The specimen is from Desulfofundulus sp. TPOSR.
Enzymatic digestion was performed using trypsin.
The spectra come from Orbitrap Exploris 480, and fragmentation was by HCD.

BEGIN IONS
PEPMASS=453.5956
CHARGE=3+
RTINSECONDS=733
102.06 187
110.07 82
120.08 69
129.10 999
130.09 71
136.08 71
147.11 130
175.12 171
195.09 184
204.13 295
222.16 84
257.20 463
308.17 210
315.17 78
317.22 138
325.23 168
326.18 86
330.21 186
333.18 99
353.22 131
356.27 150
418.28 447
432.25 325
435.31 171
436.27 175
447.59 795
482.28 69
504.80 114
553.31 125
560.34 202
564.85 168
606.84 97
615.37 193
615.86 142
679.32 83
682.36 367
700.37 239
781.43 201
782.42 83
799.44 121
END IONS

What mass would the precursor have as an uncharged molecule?
That works out to 1357.765 Da: (m/z − 1.00728) × 3.

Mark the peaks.
147.11 → y1 +K
204.13 → y2 +G
333.18 → y3 +E
432.25 → y4 +V
560.34 → y5 +K
330.21 → y6^2+ +V
564.85 → y10^2+
615.37 → y11^2+ +T
700.37 → b6
799.44 → b7 +V
606.84 → b11^2+
129.10 → y1-18
130.09 → y1-17
315.17 → y3-18
482.28 → b4-18
553.31 → b5-18
682.36 → b6-18
781.43 → b7-18
504.80 → b9-18^2+
102.06 → a1
447.59 → prec-18^3+

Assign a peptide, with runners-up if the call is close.
1. ETIRAEVKVEGK | high

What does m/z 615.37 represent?
m/z 615.37: y11^2+, the last 11 residues (TIRAEVKVEGK), charge 2+.

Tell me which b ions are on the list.
b6, b7 and b11.

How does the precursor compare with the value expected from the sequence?
Theory gives m/z 453.5928; the error is then +6.2 ppm.

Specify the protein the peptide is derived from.
Elongation factor G (SAMN02745219_00901, A0A1M6DGA6, Desulfofundulus thermosubterraneus), residues 460 to 471 (other genes whose proteins hold it: 1).